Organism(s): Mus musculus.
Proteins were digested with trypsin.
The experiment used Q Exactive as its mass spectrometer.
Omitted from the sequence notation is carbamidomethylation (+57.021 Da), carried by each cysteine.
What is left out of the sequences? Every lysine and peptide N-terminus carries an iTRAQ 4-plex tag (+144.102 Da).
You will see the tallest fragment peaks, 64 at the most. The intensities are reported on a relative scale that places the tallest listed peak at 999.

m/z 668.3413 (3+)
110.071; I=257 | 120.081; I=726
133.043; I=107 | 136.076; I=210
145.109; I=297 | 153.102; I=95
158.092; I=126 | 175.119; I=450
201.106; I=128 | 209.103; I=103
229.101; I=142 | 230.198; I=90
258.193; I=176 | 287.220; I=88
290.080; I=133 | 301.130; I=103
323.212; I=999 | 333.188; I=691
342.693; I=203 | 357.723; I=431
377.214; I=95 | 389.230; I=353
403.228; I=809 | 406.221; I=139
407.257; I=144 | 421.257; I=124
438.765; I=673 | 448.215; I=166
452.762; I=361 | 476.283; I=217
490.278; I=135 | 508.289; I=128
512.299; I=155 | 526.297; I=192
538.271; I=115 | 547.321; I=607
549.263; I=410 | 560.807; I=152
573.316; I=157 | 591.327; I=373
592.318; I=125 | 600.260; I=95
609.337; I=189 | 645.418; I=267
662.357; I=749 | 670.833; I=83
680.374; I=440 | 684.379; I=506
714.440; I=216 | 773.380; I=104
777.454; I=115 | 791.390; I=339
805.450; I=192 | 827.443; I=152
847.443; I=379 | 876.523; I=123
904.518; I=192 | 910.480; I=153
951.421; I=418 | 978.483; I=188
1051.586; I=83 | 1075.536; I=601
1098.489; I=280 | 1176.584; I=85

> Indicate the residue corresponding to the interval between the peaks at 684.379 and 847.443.
The residue matching the gap of 163.064 is tyrosine (Y), residue mass 163.063.

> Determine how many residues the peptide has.
16 residues.

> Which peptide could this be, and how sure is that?
1. IYSTAFTPMYHAVTTR (very high)

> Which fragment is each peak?
| m/z | ion |
|---|---|
| 110.071 | imm(H) |
| 120.081 | imm(F) |
| 136.076 | imm(Y) |
| 145.109 | whole tag |
| 158.092 | y1-NH3 |
| 175.119 | y1 |
| 201.106 | int. PM-CO |
| 209.103 | int. HA |
| 229.101 | int. PM |
| 230.198 | a1 |
| 258.193 | b1 |
| 301.130 | int. YH |
| 342.693 | y6++ |
| 377.214 | y3 |
| 421.257 | b2 |
| 476.283 | y4 |
| 490.278 | b3-H2O |
| 508.289 | b3 |
| 538.271 | y9++ |
| 547.321 | y5 |
| 591.327 | b4-H2O |
| 600.260 | int. PMYHA |
| 609.337 | b4 |
| 662.357 | b5-H2O |
| 680.374 | b5 |
| 684.379 | y6 |
| 827.443 | b6 |
| 847.443 | y7 |
| 910.480 | b7-H2O |
| 978.483 | y8 |
| 1075.536 | y9 |
| 1176.584 | y10 |

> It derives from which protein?
Glutathione reductase, mitochondrial (Gsr, P47791), residues 420 to 435.

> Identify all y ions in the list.
y1, y3, y4, y5, y6, y7, y8, y9 and y10.

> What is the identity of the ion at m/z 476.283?
mz=476.283; ion=y4; description=the last 4 residues (VTTR), charge 1+

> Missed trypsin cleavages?
Zero.